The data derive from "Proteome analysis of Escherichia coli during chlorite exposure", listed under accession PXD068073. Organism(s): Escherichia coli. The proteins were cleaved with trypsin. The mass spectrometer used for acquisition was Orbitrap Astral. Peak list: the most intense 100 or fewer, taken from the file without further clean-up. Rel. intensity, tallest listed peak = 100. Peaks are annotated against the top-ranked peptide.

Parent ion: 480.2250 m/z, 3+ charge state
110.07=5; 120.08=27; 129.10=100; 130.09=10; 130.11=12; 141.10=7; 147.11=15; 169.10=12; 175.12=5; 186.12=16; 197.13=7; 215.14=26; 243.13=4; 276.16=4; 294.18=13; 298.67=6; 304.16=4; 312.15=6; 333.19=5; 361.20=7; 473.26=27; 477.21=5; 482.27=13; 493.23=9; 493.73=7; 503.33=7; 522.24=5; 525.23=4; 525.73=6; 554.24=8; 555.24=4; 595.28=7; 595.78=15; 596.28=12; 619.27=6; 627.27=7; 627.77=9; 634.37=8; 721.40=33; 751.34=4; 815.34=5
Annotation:
- y1-H2O, 129.10
- immonium F, 120.08
- b2, 186.12
- y1, 147.11
- y2, 294.18
- b2-NH3, 169.10
- y1-H2O+i, 130.11
- y1-NH3, 130.09
- y10^2+i, 627.77
- y8-CH4SO^2, 493.23
- y4-H2O, 554.24
- y8-CH4SO^2+i, 493.73
- y10^2, 627.27
- y10-CH4SO^2, 595.28
- y8^2+i, 525.73
- y6, 815.34
- immonium H, 110.07
- b3, 333.19
- y8^2, 525.23
- y6-CH4SO, 751.34
Peptide candidates: {"GKFGPHQDM[Oxidation]MFK": "65%", "GKFGPHQDMM[Oxidation]FK": "35%"}
Species: Escherichia coli